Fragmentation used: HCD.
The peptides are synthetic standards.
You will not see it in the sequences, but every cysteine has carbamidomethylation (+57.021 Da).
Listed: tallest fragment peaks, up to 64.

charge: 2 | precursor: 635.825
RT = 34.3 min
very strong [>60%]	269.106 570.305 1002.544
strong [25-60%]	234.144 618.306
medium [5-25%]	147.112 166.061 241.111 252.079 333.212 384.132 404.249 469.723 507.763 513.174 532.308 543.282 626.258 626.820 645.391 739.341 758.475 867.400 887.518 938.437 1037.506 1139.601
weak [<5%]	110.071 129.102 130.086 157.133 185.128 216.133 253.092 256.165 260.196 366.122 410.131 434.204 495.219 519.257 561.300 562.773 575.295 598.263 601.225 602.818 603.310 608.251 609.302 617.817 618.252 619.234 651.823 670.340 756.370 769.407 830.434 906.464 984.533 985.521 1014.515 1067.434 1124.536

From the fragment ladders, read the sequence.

The neutral mass of the precursor (m/z 635.825, 2+) is 1269.635 Da.

Beginning at water plus a proton (19.018), read the y ions from the C-terminus:
y1 147.112: +128.094 = K
y2 234.144: +87.032 = S
y3 333.212: +99.068 = V
y4 404.249: +71.037 = A
y5 532.308: +128.059 = Q
y6 645.391: +113.083 = L/I
y7 758.475: +113.084 = L/I
y8 887.518: +129.043 = E
y9 1002.544: +115.026 = D
y10 1139.601: +137.057 = H
Final y -> MH+: 131.04 = M

The b ions, taken from the N-terminus, build up from a proton (1.007):
b2 269.106: +268.099 = possibly H + M (order not shown)
b3 384.132: +115.026 = D
b4 513.174: +129.042 = E
b5 626.258: +113.084 = L/I
b6 739.341: +113.083 = L/I
b7 867.400: +128.059 = Q
b8 938.437: +71.037 = A
b9 1037.506: +99.069 = V
b10 1124.536: +87.030 = S
From the final b ion to the full peptide (MH+, water subtracted): 128.10 = K

matched_peptide = MHDELLQAVSK; calculated_mass = 1269.639 Da. The masses do not tell L from I, so that choice is not read from the ladders.

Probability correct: 0.99
Labelled peaks:
H immonium: 110.071
y1-H2O+: 129.102
y1-NH3+: 130.086
y1+: 147.112
y2-H2O+: 216.133
y2+: 234.144
a2+: 241.111
internal-HD: 253.092
b2+: 269.106
y3+: 333.212
b3-H2O+: 366.122
b3+: 384.132
y4+: 404.249
b7++: 434.204
b8++: 469.723
internal-HDEL: 495.219
b4+: 513.174
b9++: 519.257
y5+: 532.308
y10-H2O++: 561.300
b10++: 562.773
y10++: 570.305
a5+: 598.263
b5-H2O+: 608.251
b5+: 626.258
precursor-H2O++: 626.820
y6+: 645.391
b6+: 739.341
y7+: 758.475
b7+: 867.400
y8+: 887.518
b8+: 938.437
y9-H2O+: 984.533
y9-NH3+: 985.521
y9+: 1002.544
b9+: 1037.506
b10+: 1124.536
y10+: 1139.601